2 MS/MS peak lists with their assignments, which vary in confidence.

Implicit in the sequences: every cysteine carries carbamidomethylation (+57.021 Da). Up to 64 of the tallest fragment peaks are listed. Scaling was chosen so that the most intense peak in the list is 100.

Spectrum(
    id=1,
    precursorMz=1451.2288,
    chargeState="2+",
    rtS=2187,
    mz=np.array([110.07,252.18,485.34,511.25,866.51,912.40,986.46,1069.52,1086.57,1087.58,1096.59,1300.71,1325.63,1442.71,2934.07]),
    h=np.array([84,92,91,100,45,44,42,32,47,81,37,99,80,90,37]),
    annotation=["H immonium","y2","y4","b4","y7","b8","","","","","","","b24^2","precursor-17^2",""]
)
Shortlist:
#1 TR(+10.01)QDGSQEAPEAPLSSELEPFHPK(+8.01)PK(+8.01), probability 60%

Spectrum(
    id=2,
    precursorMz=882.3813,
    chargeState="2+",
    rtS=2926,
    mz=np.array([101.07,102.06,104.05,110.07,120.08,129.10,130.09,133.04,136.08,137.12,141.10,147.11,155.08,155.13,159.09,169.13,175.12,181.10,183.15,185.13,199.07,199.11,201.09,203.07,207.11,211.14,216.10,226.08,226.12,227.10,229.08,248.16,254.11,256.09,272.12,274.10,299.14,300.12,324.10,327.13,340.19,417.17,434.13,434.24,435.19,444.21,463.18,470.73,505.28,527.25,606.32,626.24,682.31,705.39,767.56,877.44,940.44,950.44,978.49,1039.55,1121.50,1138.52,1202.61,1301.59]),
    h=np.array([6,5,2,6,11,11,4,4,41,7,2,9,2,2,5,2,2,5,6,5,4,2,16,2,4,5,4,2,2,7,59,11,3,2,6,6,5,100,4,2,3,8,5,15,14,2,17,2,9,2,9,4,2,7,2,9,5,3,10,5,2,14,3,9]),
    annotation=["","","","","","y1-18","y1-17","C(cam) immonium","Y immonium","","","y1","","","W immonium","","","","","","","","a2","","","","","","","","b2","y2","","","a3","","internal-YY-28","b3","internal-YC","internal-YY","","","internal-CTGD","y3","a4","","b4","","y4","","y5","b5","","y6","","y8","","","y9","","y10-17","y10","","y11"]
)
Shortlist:
#1 (+26.02)-SDAYYCTGDVTAWTK, probability 85%
Bonds covered: 12 of 14
Organism: Homo sapiens
Residues the ladder does not order: S1-D2, G8-D9

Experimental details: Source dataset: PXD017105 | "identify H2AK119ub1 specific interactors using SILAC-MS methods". The sample comes from Homo sapiens. Protein cleavage by trypsin. Recorded with HCD fragmentation (instrument: Q Exactive).